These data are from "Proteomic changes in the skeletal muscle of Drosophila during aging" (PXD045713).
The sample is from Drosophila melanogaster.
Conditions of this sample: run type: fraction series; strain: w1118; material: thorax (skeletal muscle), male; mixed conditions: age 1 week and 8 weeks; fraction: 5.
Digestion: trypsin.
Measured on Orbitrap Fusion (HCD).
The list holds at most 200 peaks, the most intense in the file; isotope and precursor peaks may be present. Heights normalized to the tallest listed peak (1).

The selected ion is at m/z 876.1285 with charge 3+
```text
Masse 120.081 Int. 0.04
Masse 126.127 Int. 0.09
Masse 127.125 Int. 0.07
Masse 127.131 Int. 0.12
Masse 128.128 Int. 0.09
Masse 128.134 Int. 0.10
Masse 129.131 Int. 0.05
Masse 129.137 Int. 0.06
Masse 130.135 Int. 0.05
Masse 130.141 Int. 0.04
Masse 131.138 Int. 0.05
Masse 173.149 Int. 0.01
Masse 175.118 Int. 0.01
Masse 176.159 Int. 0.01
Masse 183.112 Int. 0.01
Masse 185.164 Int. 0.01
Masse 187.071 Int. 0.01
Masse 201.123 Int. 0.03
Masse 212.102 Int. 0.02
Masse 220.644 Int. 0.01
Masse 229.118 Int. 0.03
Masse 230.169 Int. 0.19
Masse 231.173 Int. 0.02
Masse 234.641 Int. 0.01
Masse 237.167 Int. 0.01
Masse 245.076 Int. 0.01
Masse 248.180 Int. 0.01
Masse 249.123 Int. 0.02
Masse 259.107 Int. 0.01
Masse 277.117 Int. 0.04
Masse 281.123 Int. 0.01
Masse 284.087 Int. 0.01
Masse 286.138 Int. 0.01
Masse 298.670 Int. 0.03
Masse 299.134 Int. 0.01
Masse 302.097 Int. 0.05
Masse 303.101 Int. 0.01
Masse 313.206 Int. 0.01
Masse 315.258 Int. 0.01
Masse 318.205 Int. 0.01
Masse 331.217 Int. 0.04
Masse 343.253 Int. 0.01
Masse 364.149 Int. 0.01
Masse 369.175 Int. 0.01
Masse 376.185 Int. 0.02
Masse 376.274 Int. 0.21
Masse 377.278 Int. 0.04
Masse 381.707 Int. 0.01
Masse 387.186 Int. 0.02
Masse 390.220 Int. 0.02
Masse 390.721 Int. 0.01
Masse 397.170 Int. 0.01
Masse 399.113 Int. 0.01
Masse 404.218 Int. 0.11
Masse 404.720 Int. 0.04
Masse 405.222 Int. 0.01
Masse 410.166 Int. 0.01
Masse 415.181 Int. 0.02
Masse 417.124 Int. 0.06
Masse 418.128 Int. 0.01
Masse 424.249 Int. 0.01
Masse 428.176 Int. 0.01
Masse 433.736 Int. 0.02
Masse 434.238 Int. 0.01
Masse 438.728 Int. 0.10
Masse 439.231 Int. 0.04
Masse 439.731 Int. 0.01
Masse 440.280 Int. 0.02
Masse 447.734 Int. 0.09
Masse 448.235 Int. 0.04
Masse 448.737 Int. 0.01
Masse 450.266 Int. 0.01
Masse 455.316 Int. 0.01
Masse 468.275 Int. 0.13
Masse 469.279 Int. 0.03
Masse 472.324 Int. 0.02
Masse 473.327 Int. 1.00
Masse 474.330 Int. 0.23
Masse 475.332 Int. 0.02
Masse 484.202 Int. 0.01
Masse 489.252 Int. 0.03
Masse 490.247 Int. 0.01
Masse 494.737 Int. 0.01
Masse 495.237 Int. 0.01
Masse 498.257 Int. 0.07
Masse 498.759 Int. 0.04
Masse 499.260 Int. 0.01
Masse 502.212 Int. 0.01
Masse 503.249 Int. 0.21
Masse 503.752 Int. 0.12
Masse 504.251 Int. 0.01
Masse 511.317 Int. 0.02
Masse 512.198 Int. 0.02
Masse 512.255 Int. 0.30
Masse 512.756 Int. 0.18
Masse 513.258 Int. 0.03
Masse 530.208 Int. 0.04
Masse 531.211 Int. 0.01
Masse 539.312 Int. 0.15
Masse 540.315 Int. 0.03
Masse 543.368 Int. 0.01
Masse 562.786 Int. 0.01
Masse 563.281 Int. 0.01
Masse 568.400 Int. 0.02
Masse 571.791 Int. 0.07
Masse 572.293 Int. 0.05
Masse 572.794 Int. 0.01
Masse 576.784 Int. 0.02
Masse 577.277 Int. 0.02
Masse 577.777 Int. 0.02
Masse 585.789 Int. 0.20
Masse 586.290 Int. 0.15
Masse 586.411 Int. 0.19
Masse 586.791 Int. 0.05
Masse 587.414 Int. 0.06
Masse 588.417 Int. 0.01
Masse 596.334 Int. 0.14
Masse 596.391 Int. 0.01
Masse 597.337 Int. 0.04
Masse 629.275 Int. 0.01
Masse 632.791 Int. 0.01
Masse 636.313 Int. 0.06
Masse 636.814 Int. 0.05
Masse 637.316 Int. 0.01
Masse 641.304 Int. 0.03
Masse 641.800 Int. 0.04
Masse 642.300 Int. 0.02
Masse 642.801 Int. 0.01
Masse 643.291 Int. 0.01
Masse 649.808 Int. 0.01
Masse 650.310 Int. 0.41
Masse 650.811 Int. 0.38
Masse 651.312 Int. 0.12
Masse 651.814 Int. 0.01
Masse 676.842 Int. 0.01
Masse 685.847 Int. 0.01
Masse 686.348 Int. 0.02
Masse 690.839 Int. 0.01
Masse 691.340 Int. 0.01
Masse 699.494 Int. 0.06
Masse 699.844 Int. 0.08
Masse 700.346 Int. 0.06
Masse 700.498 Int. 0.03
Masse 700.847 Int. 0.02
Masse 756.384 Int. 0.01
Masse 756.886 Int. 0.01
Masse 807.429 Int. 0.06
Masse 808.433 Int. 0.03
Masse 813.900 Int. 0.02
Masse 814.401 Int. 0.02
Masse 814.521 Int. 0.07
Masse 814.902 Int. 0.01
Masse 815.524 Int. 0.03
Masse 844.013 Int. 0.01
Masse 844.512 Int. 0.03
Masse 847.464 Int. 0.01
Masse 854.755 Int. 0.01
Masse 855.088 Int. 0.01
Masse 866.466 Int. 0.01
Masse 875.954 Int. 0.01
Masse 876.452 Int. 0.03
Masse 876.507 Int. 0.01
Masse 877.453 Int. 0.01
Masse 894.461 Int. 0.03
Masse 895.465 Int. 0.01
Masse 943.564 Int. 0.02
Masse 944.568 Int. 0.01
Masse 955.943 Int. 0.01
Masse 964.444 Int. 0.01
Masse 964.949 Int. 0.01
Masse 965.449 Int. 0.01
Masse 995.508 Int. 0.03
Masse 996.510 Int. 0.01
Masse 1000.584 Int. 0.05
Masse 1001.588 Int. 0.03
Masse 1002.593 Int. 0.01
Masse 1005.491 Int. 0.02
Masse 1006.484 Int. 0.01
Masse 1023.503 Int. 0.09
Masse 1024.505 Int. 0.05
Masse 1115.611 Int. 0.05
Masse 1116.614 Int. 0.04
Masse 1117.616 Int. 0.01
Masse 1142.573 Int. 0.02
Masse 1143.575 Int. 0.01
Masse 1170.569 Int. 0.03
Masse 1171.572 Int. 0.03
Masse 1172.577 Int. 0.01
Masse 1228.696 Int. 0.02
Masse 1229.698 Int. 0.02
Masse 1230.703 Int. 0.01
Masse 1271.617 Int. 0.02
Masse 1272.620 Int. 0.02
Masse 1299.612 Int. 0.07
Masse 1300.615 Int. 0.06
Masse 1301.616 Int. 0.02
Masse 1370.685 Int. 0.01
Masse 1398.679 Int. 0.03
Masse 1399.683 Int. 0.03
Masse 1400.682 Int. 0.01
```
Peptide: [TMT6plex]-THAGPNSEFEVLDGEDILPK[TMT6plex]
Chance of being right: 0.99
Formula: C111[13C]8H186N26[15N]2O38 | Calculated mass: 2625.3692 Da | Error: -2.1 ppm | Share of listed intensity explained: 88% | Backbone bonds with an ion: 18 of 19 | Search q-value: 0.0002 | Order taken from the database: P5-N6
Peak annotations:
120.081: Imm-F
126.127: reporter ion
127.125: reporter ion
127.131: reporter ion
128.128: reporter ion
128.134: reporter ion
129.131: reporter ion
129.137: reporter ion
130.135: reporter ion
130.141: reporter ion
131.138: reporter ion
187.071: int(GE)
201.123: int(EV-CO)
212.102: int(PN)
229.118: int(EV)
230.169: tag ion
231.173: tag ion isotope
234.641: b2++
237.167: y2++
245.076: int(ED)
249.123: int(EF-CO)
259.107: int(EF-H2O)
277.117: int(EF)
281.123: int(PNS-H2O)
284.087: int(DGE-H2O)
286.138: int(LDG)
298.670: b4++
299.134: int(PNS)
302.097: int(DGE)
303.101: int(DGE) isotope
331.217: b1
364.149: int(SEF)
376.185: int(FEV)
376.274: y1
377.278: y1 isotope
404.218: b6++
404.720: b6++ isotope
405.222: b6++ 2nd isotope
415.181: int(LDGE)
417.124: int(DGED)
418.128: int(DGED) isotope
428.176: int(PNSE)
438.728: b7-H2O++
439.231: b7-H2O++ isotope
439.731: b7-H2O++ 2nd isotope
440.280: a2
447.734: b7++
448.235: b7++ isotope
448.737: b7++ 2nd isotope
450.266: b2-H2O
455.316: y2-H2O
468.275: b2
469.279: b2 isotope
473.327: y2
474.330: y2 isotope
475.332: y2 2nd isotope
503.249: b8-H2O++
503.752: b8-H2O++ isotope
504.251: b8-H2O++ 2nd isotope
511.317: a3
512.255: b8++
512.756: b8++ isotope
513.258: b8++ 2nd isotope
539.312: b3
540.315: b3 isotope
568.400: y3-H2O
576.784: b9-H2O++
577.277: b9-NH3++
577.777: b9-NH3++ isotope
585.789: b9++
586.290: b9++ isotope
586.411: y3
586.791: b9++ 2nd isotope
587.414: y3 isotope
588.417: y3 2nd isotope
596.334: b4
597.337: b4 isotope
641.304: b10-H2O++
641.800: b10-NH3++
642.300: b10-NH3++ isotope
642.801: b10-NH3++ 2nd isotope
650.310: b10++
650.811: b10++ isotope
651.312: b10++ 2nd isotope
651.814: b10++ 3rd isotope
690.839: b11-H2O++
691.340: b11-H2O++ isotope
699.494: y4
699.844: b11++
700.346: b11++ isotope
700.498: y4 isotope
700.847: b11++ 2nd isotope
756.384: b12++
756.886: b12++ isotope
807.429: b6
808.433: b6 isotope
813.900: b13++
814.401: b13++ isotope
814.521: y5
814.902: b13++ 2nd isotope
815.524: y5 isotope
866.466: a7
894.461: b7
895.465: b7 isotope
943.564: y6
944.568: y6 isotope
964.444: b16++
964.949: b16++ isotope
965.449: b16++ 2nd isotope
995.508: a8
996.510: a8 isotope
1000.584: y7
1001.588: y7 isotope
1002.593: y7 2nd isotope
1005.491: b8-H2O
1023.503: b8
1024.505: b8 isotope
1115.611: y8
1116.614: y8 isotope
1117.616: y8 2nd isotope
1142.573: a9
1143.575: a9 isotope
1170.569: b9
1171.572: b9 isotope
1172.577: b9 2nd isotope
1228.696: y9
1229.698: y9 isotope
1230.703: y9 2nd isotope
1271.617: a10
1272.620: a10 isotope
1299.612: b10
1300.615: b10 isotope
1301.616: b10 2nd isotope
1370.685: a11
1398.679: b11
1399.683: b11 isotope
1400.682: b11 2nd isotope